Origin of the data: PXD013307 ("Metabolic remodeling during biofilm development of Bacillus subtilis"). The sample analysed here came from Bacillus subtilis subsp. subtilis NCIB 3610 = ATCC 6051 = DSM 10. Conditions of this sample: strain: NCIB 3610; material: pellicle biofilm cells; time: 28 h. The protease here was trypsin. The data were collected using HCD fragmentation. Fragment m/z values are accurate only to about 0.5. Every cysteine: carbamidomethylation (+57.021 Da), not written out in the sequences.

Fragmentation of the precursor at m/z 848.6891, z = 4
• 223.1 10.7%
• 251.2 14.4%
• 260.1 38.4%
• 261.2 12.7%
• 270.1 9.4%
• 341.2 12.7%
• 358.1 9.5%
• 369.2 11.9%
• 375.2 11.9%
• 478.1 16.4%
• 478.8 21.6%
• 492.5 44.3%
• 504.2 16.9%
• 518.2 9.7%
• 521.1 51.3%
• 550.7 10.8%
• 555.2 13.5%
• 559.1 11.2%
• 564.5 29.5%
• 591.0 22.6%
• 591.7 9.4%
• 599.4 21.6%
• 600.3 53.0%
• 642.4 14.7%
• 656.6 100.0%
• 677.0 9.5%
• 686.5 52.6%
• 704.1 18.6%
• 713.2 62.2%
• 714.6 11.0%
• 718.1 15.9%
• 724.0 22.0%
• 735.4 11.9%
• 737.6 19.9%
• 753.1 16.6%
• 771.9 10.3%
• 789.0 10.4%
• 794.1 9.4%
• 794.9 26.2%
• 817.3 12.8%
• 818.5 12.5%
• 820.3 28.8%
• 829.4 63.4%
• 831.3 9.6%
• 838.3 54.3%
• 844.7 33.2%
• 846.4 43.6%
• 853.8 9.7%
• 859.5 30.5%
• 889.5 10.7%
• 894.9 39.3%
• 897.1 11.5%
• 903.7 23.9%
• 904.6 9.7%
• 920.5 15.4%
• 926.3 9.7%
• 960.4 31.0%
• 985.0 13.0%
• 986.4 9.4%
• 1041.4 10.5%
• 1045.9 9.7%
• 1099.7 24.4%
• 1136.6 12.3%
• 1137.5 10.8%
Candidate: DRFVLSAGHGSALLYSMLHLSGFDLSIEDLK - near certain, 99%
Molecular formula: C153H239N39O46S | Precursor error: -0.3 ppm | Backbone bonds with an ion: 16 of 30 | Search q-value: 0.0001 | From protein: Transketolase (tkt, P45694) | Residues: 59-89 | Observed mass: 3390.727 Da | Order not shown by the fragments: D1-V4, L5-G8, A12-L14, H19-S21, F23-D24, L25-I27, L30-K31
Ions assigned:
mz,ion
260.1,y2
358.1,y3-17
375.2,y3
492.5,b9^2
504.2,y4
518.2,b4
521.1,b10^2
559.1,b16^3
564.5,b11^2
600.3,b12^2 or y5-17
656.6,b13^2 or y17^3
713.2,b14^2
737.6,y13^2
771.9,b22^3
794.9,b15^2
817.3,y7
838.3,b16^2
846.4,b8
859.5,y15^2
903.7,b17^2
960.4,b18^2
1136.6,y10
1137.5,y10 iso1